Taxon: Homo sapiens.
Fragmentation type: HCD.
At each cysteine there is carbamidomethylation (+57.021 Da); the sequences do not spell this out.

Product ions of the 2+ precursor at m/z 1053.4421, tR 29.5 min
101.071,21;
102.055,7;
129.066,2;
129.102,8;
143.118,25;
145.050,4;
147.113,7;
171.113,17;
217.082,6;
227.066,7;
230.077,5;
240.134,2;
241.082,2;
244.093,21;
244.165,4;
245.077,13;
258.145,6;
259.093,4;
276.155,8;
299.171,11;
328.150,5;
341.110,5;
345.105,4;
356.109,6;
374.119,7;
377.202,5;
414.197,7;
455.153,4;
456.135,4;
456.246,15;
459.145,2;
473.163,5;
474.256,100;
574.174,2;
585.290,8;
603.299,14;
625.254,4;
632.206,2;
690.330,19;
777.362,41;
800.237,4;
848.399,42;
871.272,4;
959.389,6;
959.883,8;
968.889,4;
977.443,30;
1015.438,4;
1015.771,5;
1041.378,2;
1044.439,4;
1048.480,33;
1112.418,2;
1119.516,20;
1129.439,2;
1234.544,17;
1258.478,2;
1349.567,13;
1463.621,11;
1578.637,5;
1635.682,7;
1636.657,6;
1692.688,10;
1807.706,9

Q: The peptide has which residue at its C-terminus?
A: The residue is lysine (K).

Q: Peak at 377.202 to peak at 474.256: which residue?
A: Between the peaks lies a gap of 97.054, matching proline (P), for which the residue mass is 97.053.

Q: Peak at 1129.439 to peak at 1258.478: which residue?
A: The observed gap, 129.039, agrees with the residue mass of glutamate (E), 129.043.

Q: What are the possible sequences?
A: GLQDGGDNDDAAEASSEPTEK
Posterior probability: 99%
Not ruled out: n/a

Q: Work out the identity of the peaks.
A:
- 101.071: imm(Q)
- 102.055: imm(E)
- 129.102: y1-H2O
- 143.118: a2
- 147.113: y1
- 171.113: b2
- 217.082: internal SE
- 230.077: internal DN
- 244.093: internal QD
- 258.145: y2-H2O
- 276.155: y2
- 299.171: b3
- 328.150: internal EPT
- 345.105: internal DND
- 377.202: y3
- 414.197: b4
- 456.246: y4-H2O
- 474.256: y4
- 585.290: y5-H2O
- 603.299: y5
- 625.254: b7-H2O
- 690.330: y6
- 777.362: y7
- 848.399: y8
- 959.389: y19-H2O++
- 959.883: y19-NH3++
- 977.443: y9
- 1041.378: b11-NH3
- 1044.439: parent-H2O++
- 1048.480: y10
- 1112.418: b12-NH3
- 1119.516: y11
- 1129.439: b12
- 1234.544: y12
- 1258.478: b13
- 1349.567: y13
- 1463.621: y14
- 1578.637: y15
- 1692.688: y17
- 1807.706: y18

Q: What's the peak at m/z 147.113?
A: What appears at m/z 147.113 is y1, namely the last residue (K), charge 1+.

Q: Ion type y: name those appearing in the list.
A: y1, y2, y3, y4, y5, y6, y7, y8, y9, y10, y11, y12, y13, y14, y15, y17 and y18.